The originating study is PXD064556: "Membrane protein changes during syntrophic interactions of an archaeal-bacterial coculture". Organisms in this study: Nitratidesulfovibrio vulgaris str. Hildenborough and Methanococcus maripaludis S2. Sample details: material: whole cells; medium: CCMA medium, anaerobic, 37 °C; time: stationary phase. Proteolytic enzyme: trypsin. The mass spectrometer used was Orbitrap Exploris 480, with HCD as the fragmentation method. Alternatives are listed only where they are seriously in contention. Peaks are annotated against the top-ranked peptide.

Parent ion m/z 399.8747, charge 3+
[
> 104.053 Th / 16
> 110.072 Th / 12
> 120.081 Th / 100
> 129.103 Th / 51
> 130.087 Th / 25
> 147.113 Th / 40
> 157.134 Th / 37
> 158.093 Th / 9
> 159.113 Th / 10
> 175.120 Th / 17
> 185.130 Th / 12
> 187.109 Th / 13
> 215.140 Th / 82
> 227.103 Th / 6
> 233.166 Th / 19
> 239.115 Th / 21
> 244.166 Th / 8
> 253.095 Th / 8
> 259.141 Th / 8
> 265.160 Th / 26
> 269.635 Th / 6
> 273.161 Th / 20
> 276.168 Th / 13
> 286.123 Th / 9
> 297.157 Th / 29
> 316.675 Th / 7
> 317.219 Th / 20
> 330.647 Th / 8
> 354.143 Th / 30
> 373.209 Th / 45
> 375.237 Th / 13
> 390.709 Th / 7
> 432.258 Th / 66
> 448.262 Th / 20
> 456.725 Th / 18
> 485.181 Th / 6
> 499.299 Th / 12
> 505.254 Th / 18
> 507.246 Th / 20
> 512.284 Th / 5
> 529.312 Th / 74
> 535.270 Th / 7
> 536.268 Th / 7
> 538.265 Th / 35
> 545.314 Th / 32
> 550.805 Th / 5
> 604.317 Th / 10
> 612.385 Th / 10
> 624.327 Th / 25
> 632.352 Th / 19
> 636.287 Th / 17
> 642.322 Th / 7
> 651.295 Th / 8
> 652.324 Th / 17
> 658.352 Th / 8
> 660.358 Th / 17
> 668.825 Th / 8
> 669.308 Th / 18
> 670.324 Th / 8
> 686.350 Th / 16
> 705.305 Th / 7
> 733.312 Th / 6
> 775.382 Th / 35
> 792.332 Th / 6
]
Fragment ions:
y5: 529.312
y4: 432.258
a2: 157.134
b5: 538.265
y7: 775.382
internal THD: 354.143
y5(2+): 265.160
y9(2+): 507.246
y8(2+): 456.725
b6: 669.308
y1: 175.120
y6: 660.358
Imm-M: 104.053
y2: 276.168
y3: 375.237
Imm-H: 110.072
b2: 185.130
internal MPG: 286.123
y1-17: 158.093
y2-17: 259.141
b6-18: 651.295
b5(2+): 269.635
internal THDM: 485.181
y5-17: 512.284
What it could be:
  AITHDMPGVTR (confident, 99%)
Modified residues: none | Formula: C50H84N16O16S | Precursor mass error: +4.2 ppm | Explained intensity: 39% | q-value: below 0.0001 | From protein: GTPase Der (der, Q725L9) | Organism: Nitratidesulfovibrio vulgaris | Neutral mass: 1196.602 Da